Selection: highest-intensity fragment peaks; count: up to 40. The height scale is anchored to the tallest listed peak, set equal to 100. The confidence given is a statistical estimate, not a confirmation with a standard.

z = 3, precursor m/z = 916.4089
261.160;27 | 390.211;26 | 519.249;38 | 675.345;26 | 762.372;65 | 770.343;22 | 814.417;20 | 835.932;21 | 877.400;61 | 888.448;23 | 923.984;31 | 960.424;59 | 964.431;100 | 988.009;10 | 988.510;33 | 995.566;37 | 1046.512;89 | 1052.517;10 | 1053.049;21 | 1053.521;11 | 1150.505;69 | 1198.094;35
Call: LFMMFASPPDMSLEWSDSGVEGASR, probability 0.90
Modifications: none
Monoisotopic mass: 2746.2077 Da
Error: -1.0 ppm
Intensity explained: 56%
Bonds covered: 9 of 24
Protein match: Leucine--tRNA ligase (leuS, Q88DN1)
Position in protein: 652-676
Species: Pseudomonas putida
Order not fixed by the main ion series: L1-F2, M3-S7, P8-E14, G19-V20, G22-R25
Peak identities: 261.160 b2, 390.211 y4, 519.249 y5, 675.345 y7, 762.372 y8, 877.400 y9, 960.424 y18 2+, 964.431 y10, 1150.505 y11

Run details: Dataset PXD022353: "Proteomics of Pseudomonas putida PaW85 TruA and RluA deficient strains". Derived from Pseudomonas putida KT2440. Conditions of this sample: strain: PaW85 (KT2440 isogenic); material: whole cells; genotype: truA deletion; medium: M9 glucose + casamino acids; time: mid-log phase. Peptides were generated by digestion with trypsin. The peptides were measured on LTQ Orbitrap XL.